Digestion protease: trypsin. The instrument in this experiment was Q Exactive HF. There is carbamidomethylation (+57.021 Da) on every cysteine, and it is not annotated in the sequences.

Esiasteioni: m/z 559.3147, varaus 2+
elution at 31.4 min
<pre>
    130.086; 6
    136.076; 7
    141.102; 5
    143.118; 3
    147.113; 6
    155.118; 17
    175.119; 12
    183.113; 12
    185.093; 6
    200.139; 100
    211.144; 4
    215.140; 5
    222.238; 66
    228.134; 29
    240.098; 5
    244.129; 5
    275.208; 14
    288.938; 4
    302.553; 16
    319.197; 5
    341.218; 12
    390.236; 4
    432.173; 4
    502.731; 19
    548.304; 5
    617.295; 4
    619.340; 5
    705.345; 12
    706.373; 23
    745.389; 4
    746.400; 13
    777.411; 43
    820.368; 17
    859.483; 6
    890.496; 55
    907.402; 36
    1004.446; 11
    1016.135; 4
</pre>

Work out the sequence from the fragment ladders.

Precursor record: m/z 559.3147 | charge 2+ | neutral mass 1116.615 Da.

y-ion ladder, read starting at the C-terminus, from H2O plus a proton (19.018):
y1 147.113: +128.095 = K
y2 275.208: +128.095 = K
y3 390.236: +115.028 = D
y5 548.304: +158.068 = a gap (could be A + S, or G + T, in either order)
y6 619.340: +71.036 = A
y7 706.373: +87.033 = S
y8 777.411: +71.038 = A
y9 890.496: +113.085 = L/I
Subtract the last y ion from the whole peptide (MH+): 227.13 = a gap (could be A + R, or L/I + N, or Q + V, in either order)

For the b series, read from the N-terminus and start from a proton (1.007):
b2 228.134: +227.127 = a gap (could be A + R, or L/I + N, or Q + V, in either order)
b3 341.218: +113.084 = L/I

That gives (227.127 Da)LASA(158.068 Da)DKK; these steps do not settle the rest. I and L are not distinguished.

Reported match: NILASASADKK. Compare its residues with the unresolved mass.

NI accounts for the 227.127 gap (calc. 227.127).
SA accounts for the 158.068 gap (calc. 158.069).
The peptide's calculated mass is 1116.614 Da.

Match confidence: almost certain, 99%
Fragment annotation: a2 at 200.139; y9 at 890.496; y8 at 777.411; b2 at 228.134; y7 at 706.373; y2 at 275.208; b3 at 341.218; y1-NH3 at 130.086; y1 at 147.113; y6 at 619.340; y5 at 548.304; internal-DK at 244.129; y3 at 390.236
Another precursor seems to contribute: IPSDGVDDATK [z=2] - b2 at 211.144; y3 at 319.197; y7 at 705.345; y8 at 820.368; y9 at 907.402